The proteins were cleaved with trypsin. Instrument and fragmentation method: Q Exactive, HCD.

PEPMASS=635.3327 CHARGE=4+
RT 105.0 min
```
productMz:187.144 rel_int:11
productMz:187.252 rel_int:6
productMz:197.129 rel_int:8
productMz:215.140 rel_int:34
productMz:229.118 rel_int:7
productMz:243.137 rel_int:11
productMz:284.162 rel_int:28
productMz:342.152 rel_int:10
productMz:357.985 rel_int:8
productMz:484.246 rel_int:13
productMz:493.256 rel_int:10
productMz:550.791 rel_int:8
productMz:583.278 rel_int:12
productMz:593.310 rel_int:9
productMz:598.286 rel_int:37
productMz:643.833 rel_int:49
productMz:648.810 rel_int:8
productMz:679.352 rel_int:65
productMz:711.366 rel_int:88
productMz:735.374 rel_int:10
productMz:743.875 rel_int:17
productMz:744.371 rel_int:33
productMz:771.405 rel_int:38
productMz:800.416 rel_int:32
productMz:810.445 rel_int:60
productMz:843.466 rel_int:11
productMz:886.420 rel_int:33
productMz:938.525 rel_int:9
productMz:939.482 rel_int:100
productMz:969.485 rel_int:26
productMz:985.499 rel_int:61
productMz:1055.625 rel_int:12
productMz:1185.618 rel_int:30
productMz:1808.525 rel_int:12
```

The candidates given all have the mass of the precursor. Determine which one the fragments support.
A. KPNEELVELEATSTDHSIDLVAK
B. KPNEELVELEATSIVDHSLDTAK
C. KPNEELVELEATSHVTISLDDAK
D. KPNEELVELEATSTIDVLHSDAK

B.

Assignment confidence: 99%
Annotation:
ion	m/z
int(EL-CO)	215.140
int(VE)	229.118
int(EL)	243.137
y9-H2O++	484.246
y9++	493.256
int(PNEEL)	583.278
y11++	593.310
b5	598.286
y12++	643.833
y13++	679.352
b6	711.366
y14-NH3++	735.374
y14++	743.875
y7	771.405
y15++	800.416
b7	810.445
y8	886.420
b8	939.482
y9	985.499
y11	1185.618